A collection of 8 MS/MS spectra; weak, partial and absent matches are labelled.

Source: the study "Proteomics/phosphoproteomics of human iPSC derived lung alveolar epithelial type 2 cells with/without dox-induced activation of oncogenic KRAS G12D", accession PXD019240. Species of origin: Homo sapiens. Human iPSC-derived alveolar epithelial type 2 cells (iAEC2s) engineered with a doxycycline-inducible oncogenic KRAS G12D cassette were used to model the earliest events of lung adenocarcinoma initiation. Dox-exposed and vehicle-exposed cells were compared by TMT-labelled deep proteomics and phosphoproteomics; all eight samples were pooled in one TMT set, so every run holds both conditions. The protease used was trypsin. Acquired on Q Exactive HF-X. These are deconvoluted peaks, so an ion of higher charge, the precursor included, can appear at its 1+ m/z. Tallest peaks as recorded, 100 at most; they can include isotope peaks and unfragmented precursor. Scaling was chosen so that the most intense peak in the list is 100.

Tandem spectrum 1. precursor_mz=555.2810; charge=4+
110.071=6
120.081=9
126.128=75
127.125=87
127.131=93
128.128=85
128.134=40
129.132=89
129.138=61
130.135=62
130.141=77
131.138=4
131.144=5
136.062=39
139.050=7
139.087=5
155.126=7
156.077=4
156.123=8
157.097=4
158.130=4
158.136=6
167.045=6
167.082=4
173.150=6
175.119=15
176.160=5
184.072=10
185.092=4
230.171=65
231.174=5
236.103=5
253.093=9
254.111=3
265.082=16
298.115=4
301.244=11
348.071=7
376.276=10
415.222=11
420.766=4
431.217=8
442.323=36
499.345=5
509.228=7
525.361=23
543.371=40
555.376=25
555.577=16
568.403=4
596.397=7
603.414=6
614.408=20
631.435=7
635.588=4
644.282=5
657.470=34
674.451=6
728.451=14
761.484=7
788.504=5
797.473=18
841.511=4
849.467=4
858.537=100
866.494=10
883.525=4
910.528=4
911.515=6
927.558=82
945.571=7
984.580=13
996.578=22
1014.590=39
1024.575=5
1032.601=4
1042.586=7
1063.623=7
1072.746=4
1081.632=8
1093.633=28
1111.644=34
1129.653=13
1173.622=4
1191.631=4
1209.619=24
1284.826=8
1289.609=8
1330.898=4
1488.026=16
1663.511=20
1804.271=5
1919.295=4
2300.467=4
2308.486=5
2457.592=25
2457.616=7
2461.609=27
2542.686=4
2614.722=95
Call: (tmt)-VLTANS(ph)NPSS(ph)PSAAK(tmt)R
How sure: 0.70
Also possible: (tmt)-VLTANS(ph)NPS(ph)SPSAAK(tmt)R [0.25]
Observed mass: 2217.095 Da
Fragment annotation under the best match: 858.54 -> y6 | 127.13 -> reporter | 129.13 -> reporter | 127.13 -> reporter | 128.13 -> reporter | 927.56 -> y7-H3PO4 | 130.14 -> reporter | 126.13 -> reporter | 230.17 -> intact tag | 130.14 -> reporter | 129.14 -> reporter | 128.13 -> reporter | 543.37 -> b3 | 1014.59 -> y8-H3PO4 | 442.32 -> b2 | 1111.64 -> y9-H3PO4 | 1209.62 -> y9 | 525.36 -> b3-H2O | 614.41 -> b4 | 797.47 -> b6-H3PO4 | 175.12 -> y1 | 728.45 -> b5 | 301.24 -> a1 | 761.48 -> y5 | 596.40 -> b4-H2O | 674.45 -> y4 | 603.41 -> y3 | 911.52 -> b7-H3PO4 | 231.17 -> intact tag M+1 | 131.14 -> reporter | 167.08 -> internal-PS-H2O | 131.14 -> reporter | 420.77 -> y6-H2O²⁺ | 185.09 -> internal-PS | 157.10 -> internal-PS-CO | 841.51 -> y6-NH3

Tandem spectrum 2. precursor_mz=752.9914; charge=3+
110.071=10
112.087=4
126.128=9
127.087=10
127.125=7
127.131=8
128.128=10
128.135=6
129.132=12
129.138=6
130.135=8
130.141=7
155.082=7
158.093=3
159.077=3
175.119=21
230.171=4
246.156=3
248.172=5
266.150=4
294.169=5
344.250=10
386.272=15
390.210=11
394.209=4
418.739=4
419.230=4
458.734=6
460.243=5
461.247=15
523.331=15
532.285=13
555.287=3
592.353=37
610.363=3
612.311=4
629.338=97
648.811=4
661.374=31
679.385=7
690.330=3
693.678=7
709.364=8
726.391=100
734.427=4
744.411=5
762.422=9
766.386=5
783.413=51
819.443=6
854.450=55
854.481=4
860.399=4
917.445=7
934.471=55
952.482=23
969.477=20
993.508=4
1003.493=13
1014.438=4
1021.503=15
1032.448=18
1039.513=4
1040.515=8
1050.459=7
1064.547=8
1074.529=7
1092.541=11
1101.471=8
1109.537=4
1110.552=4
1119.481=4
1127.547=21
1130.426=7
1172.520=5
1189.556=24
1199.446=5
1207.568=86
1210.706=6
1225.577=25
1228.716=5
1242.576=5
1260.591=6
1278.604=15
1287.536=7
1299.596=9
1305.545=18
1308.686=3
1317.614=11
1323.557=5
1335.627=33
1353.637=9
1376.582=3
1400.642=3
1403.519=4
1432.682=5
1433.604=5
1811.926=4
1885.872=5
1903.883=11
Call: (tmt)-RHSS(ph)T(ph)GDSADAGPPAAGSAR
How sure: 0.45
Also possible: (tmt)-RHS(ph)ST(ph)GDSADAGPPAAGSAR [0.40]; (tmt)-RHS(ph)S(ph)TGDSADAGPPAAGSAR [0.10]
Observed mass: 2255.952 Da
Fragment annotation under the best match: 726.39 -> y8 | 629.34 -> y7 | 854.45 -> y10 | 783.41 -> y9 | 592.35 -> b3-H2O | 175.12 -> y1 | 1127.55 -> y13 | 969.48 -> y11 | 1305.55 -> b10-H3PO4 | 1032.45 -> b7-H3PO4 | 386.27 -> b1 | 461.25 -> y5 | 523.33 -> b2 | 532.29 -> y6 | 129.13 -> reporter | 390.21 -> y4 | 127.09 -> internal-GP-CO | 110.07 -> imm H | 128.13 -> reporter | 126.13 -> reporter | 1299.60 -> y15 | 127.13 -> reporter | 709.36 -> y8-NH3 | 1040.52 -> y12 | 130.14 -> reporter | 130.14 -> reporter | 1130.43 -> b7 | 679.39 -> b4-H3PO4 | 155.08 -> internal-GP | 127.13 -> reporter | 128.14 -> reporter | 129.14 -> reporter | 1433.60 -> b12-H3PO4 | 1242.58 -> y14 | 1199.45 -> b8-H2O | 766.39 -> y9-NH3 | 394.21 -> internal-PPAAG | 1403.52 -> b10 | 612.31 -> y7-NH3 | 860.40 -> b5-H3PO4 | 230.17 -> intact tag | 1119.48 -> b8-H3PO4 | 112.09 -> imm R-NH3 | 266.15 -> internal-PPA | 1109.54 -> y13-H2O | 1376.58 -> b11-H3PO4 | 159.08 -> internal-SA | 610.36 -> b3 | 246.16 -> y2 | 158.09 -> y1-NH3

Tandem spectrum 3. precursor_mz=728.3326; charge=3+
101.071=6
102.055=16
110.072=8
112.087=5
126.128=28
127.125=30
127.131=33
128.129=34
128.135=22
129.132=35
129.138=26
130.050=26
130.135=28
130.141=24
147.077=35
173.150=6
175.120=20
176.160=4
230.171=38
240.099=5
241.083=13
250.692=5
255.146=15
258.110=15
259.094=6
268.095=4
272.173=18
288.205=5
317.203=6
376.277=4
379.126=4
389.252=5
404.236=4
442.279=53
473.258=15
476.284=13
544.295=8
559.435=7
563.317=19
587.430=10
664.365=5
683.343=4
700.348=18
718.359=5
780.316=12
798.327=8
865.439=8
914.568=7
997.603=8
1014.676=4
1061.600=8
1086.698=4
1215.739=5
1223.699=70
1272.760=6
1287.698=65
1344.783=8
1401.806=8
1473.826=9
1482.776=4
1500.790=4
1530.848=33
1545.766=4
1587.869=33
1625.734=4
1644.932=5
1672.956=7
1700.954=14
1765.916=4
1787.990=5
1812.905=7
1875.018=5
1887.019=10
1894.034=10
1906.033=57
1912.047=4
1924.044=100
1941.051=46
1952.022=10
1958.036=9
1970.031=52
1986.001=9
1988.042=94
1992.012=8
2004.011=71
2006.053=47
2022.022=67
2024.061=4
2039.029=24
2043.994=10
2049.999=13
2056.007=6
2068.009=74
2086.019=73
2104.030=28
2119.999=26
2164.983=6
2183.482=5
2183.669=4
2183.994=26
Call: (tmt)-SSS(ph)ASS(ph)PEM(ox)K(tmt)DGLPR
How sure: 0.50
Also possible: (tmt)-SSSAS(ph)S(ph)PEM(ox)K(tmt)DGLPR [0.20]; (tmt)-SSS(ph)AS(ph)SPEM(ox)K(tmt)DGLPR [0.15]
Observed mass: 2181.976 Da
Fragment annotation under the best match: 1223.70 -> y9-CH4SO | 1287.70 -> y9 | 442.28 -> y4 | 230.17 -> intact tag | 129.13 -> reporter | 128.13 -> reporter | 127.13 -> reporter | 127.13 -> reporter | 130.14 -> reporter | 126.13 -> reporter | 129.14 -> reporter | 130.14 -> reporter | 128.14 -> reporter | 175.12 -> y1 | 272.17 -> y2 | 102.06 -> imm E | 255.15 -> y2-NH3 | 473.26 -> b3-H3PO4 | 544.30 -> b4-H3PO4 | 997.60 -> y7-CH4SO | 798.33 -> b6-H3PO4 | 1061.60 -> y7 | 914.57 -> y6 | 317.20 -> b1 | 112.09 -> imm R-NH3 | 404.24 -> b2

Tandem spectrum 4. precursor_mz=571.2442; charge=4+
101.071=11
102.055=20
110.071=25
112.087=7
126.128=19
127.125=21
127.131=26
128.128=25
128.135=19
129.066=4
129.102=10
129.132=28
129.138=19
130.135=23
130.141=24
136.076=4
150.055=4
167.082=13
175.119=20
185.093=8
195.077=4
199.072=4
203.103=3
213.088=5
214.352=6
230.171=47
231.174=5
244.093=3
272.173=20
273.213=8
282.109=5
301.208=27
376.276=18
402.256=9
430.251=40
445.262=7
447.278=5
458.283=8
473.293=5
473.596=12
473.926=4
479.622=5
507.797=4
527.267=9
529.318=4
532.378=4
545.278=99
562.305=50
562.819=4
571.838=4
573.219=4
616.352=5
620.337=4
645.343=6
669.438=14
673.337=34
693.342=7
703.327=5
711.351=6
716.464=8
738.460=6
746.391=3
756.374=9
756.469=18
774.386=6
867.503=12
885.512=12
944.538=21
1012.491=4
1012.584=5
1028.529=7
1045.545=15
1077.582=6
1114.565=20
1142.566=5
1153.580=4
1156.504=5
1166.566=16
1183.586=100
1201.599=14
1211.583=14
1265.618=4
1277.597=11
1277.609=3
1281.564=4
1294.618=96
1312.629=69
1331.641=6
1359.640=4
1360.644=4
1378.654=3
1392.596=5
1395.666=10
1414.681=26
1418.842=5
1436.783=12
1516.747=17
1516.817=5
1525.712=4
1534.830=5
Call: (tmt)-AEDQTES(ph)S(ph)C(cam)ESHRK(tmt)
How sure: 0.85
Also possible: (tmt)-AEDQT(ph)ESS(ph)C(cam)ESHRK(tmt) [0.10]
Modifications: a TMT 6/10/11-plex tag on the N-terminus, phosphorylation on S7, phosphorylation on S8, carbamidomethylation on C9 and a TMT 6/10/11-plex tag on K14
Chemical formula: C79[13C]8H144N24[15N]2O39P2S
Observed mass: 2280.948 Da
Order not shown by the fragments: E6-S8
Fragment annotation under the best match: 545.28 -> b3 | 230.17 -> intact tag | 430.25 -> b2 | 673.34 -> b4 | 129.13 -> reporter | 301.21 -> b1 | 127.13 -> reporter | 110.07 -> imm H | 128.13 -> reporter | 130.14 -> reporter | 130.14 -> reporter | 127.13 -> reporter | 102.06 -> imm E | 1114.57 -> y7-H3PO4 | 129.14 -> reporter | 128.14 -> reporter | 126.13 -> reporter | 376.28 -> y1 | 756.47 -> y4 | 1045.55 -> y6 | 669.44 -> y3 | 867.50 -> y5-H2O | 885.51 -> y5 | 101.07 -> imm Q | 756.37 -> b5-H2O | 527.27 -> b3-H2O | 402.26 -> a2 | 273.21 -> a1 | 112.09 -> imm R-NH3 | 738.46 -> y4-H2O | 774.39 -> b5 | 645.34 -> a4 | 231.17 -> intact tag M+1 | 532.38 -> y2 | 1281.56 -> y8-H3PO4 | 746.39 -> a5

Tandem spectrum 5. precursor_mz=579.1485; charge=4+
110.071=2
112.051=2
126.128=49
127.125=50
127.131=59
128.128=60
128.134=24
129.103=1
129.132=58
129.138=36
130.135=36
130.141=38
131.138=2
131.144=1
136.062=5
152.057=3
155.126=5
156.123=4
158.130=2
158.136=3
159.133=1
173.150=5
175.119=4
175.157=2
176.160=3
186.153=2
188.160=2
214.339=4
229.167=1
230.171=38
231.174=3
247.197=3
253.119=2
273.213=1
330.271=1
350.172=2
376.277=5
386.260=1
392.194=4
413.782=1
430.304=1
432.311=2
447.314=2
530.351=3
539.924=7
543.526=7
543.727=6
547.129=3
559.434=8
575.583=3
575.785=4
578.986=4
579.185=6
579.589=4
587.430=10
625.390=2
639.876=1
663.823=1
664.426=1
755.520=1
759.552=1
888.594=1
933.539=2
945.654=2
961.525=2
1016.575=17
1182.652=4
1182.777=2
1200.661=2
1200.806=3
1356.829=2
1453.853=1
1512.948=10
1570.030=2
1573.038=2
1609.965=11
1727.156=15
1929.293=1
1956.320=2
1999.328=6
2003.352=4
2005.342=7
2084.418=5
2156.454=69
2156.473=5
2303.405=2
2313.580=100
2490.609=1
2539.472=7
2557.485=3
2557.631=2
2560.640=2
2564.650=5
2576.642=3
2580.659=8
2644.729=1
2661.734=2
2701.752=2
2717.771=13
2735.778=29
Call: (tmt)-K(tmt)PAAAGVK(tmt)K(tmt)VAK(tmt)
How sure: 0.90
Modifications: a TMT 6/10/11-plex tag on the N-terminus, a TMT 6/10/11-plex tag on K1, a TMT 6/10/11-plex tag on K8, a TMT 6/10/11-plex tag on K9 and a TMT 6/10/11-plex tag on K12
Chemical formula: C93[13C]20H198N21[15N]5O23
Observed mass: 2312.565 Da
Order not shown by the fragments: P2-A3, A5-V10
Fragment annotation: 2313.58 -> precursor | 128.13 -> reporter | 127.13 -> reporter | 129.13 -> reporter | 127.13 -> reporter | 126.13 -> reporter | 130.14 -> reporter | 230.17 -> intact tag | 129.14 -> reporter | 130.14 -> reporter | 128.13 -> reporter | 1727.16 -> y11 | 587.43 -> b1 | 559.43 -> a1 | 376.28 -> y1 | 231.17 -> intact tag M+1 | 131.14 -> reporter | 447.31 -> y2 | 131.14 -> reporter | 755.52 -> b3 | 413.78 -> b4²⁺

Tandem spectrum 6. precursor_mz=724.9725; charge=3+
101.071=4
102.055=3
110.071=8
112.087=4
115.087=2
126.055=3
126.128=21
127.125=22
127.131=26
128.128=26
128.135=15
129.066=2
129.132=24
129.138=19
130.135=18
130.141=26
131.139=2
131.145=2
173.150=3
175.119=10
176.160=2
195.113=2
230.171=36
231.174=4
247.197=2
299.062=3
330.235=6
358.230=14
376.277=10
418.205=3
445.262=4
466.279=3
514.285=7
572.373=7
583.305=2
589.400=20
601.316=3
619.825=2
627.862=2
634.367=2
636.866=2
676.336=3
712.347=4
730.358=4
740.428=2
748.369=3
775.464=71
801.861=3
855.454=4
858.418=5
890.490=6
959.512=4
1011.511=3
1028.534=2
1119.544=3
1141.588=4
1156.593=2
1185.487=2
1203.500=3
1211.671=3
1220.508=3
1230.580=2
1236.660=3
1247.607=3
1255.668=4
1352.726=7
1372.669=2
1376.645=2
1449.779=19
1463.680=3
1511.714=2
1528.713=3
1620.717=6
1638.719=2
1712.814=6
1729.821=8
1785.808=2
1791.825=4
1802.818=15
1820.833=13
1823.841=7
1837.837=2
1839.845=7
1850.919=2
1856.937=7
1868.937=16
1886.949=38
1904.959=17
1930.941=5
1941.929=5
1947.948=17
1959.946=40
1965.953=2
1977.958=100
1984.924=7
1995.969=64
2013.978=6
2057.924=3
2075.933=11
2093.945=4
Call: (tmt)-QSS(ph)SEQC(cam)S(ph)DGEGRK(tmt)
How sure: 0.90
Also possible: (tmt)-QSSS(ph)EQC(cam)S(ph)DGEGRK(tmt) [0.05]
Modifications: a TMT 6/10/11-plex tag on the N-terminus, phosphorylation on S3, carbamidomethylation on C7, phosphorylation on S8 and a TMT 6/10/11-plex tag on K14
Chemical formula: C73[13C]8H137N23[15N]2O38P2S
Observed mass: 2171.896 Da
Order not shown by the fragments: S3-S8, G10-E11, G12-R13
Fragment annotation under the best match: 775.46 -> y5 | 230.17 -> intact tag | 128.13 -> reporter | 130.14 -> reporter | 127.13 -> reporter | 129.13 -> reporter | 127.13 -> reporter | 126.13 -> reporter | 589.40 -> y3 | 129.14 -> reporter | 130.14 -> reporter | 128.14 -> reporter | 358.23 -> b1 | 376.28 -> y1 | 514.29 -> b3-H3PO4 | 572.37 -> y3-NH3 | 330.24 -> a1 | 890.49 -> y6 | 858.42 -> b6-H3PO4 | 730.36 -> b5-H3PO4 | 959.51 -> y7-H3PO4 | 231.17 -> intact tag M+1 | 112.09 -> imm R-NH3 | 101.07 -> imm Q | 445.26 -> b2 | 601.32 -> b4-H3PO4 | 1463.68 -> y11-H3PO4 | 1119.54 -> y8-H3PO4 | 102.06 -> imm E | 1247.61 -> y9-H3PO4 | 1376.65 -> y10-H3PO4 | 131.14 -> reporter | 131.15 -> reporter

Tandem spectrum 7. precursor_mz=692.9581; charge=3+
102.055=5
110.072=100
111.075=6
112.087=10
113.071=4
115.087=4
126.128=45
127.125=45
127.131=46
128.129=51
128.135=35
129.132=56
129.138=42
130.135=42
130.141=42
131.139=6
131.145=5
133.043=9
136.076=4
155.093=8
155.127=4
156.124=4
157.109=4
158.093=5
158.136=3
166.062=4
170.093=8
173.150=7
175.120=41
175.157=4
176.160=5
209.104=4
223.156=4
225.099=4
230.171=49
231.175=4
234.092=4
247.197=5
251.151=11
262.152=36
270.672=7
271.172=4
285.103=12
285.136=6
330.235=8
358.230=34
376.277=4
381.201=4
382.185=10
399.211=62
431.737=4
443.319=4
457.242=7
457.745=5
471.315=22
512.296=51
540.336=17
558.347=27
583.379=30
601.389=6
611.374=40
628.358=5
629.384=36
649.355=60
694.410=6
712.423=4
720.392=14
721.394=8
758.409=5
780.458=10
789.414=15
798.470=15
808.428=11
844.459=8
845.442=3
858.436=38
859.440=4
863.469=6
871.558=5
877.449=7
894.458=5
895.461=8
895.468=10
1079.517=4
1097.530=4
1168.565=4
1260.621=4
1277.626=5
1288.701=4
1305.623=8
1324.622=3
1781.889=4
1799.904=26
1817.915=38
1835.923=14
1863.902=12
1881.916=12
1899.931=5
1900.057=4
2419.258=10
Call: (tmt)-QLSAM(ox)S(ph)C(cam)SS(ph)AHLHSR
How sure: 0.40
Also possible: (tmt)-QLSAM(ox)SC(cam)S(ph)S(ph)AHLHSR [0.40]; (tmt)-QLS(ph)AM(ox)SC(cam)SS(ph)AHLHSR [0.15]
Observed mass: 2075.852 Da
Fragment annotation under the best match: 110.07 -> imm H | 399.21 -> y3 | 649.36 -> y5 | 129.13 -> reporter | 128.13 -> reporter | 512.30 -> y4 | 230.17 -> intact tag | 127.13 -> reporter | 127.13 -> reporter | 126.13 -> reporter | 129.14 -> reporter | 130.14 -> reporter | 130.14 -> reporter | 175.12 -> y1 | 611.37 -> b4-H2O | 629.38 -> b4 | 262.15 -> y2 | 128.14 -> reporter | 358.23 -> b1 | 558.35 -> b3 | 471.32 -> b2 | 540.34 -> b3-H2O | 789.41 -> y7-H3PO4 | 720.39 -> y6 | 251.15 -> internal-HL | 112.09 -> imm R-NH3 | 382.19 -> y3-NH3 | 133.04 -> imm C(cam) | 330.24 -> a1 | 721.39 -> y6 M+1 | 131.14 -> reporter | 601.39 -> a4 | 111.08 -> imm H M+1 | 158.09 -> y1-NH3 | 758.41 -> b5-H2O | 131.15 -> reporter | 225.10 -> internal-HS | 209.10 -> internal-AH | 231.18 -> intact tag M+1 | 223.16 -> internal-HL-CO | 712.42 -> b5-CH4SO | 381.20 -> y3-H2O | 443.32 -> a2 | 157.11 -> y1-H2O | 845.44 -> b6-H3PO4

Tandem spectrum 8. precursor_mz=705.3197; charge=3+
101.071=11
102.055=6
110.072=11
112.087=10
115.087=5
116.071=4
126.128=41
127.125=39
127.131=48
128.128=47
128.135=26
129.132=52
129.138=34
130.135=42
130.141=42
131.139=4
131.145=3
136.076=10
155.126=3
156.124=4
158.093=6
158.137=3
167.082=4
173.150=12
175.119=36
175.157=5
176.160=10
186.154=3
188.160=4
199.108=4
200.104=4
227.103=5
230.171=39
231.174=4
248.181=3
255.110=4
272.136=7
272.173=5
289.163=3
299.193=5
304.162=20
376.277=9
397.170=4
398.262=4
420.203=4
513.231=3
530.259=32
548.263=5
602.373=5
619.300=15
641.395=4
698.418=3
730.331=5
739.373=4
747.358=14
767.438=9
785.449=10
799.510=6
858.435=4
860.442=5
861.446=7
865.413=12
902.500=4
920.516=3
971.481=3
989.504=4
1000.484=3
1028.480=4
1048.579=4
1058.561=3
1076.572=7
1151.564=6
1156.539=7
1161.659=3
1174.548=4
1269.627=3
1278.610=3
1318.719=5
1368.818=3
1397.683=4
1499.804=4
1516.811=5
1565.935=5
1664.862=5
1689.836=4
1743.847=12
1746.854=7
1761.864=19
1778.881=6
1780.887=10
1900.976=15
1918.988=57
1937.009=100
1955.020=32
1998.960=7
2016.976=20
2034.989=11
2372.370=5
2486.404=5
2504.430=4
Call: (tmt)-S(ph)VSRGS(ph)YQLQAQMNR
How sure: 0.75
Also possible: (tmt)-S(ph)VSRGSY(ph)QLQAQMNR [0.15]
Observed mass: 2112.937 Da
Fragment annotation under the best match: 129.13 -> reporter | 127.13 -> reporter | 128.13 -> reporter | 130.14 -> reporter | 130.14 -> reporter | 126.13 -> reporter | 127.13 -> reporter | 230.17 -> intact tag | 175.12 -> y1 | 129.14 -> reporter | 128.14 -> reporter | 619.30 -> y5 | 747.36 -> y6 | 865.41 -> b6-H3PO4 | 101.07 -> imm Q | 112.09 -> imm R-NH3 | 136.08 -> imm Y | 272.14 -> y2-NH3 | 1156.54 -> b8-H3PO4 | 158.09 -> y1-NH3 | 1151.56 -> y9 | 548.26 -> y4 | 860.44 -> y7 | 730.33 -> y6-NH3 | 398.26 -> b2-H3PO4 | 397.17 -> b1 | 420.20 -> y3 | 231.17 -> intact tag M+1 | 131.14 -> reporter | 739.37 -> b4 | 1028.48 -> b7-H3PO4 | 1397.68 -> b10-H3PO4 | 641.40 -> b4-H3PO4 | 698.42 -> b5-H3PO4 | 1269.63 -> b9-H3PO4 | 131.15 -> reporter | 289.16 -> y2 | 971.48 -> y8-NH3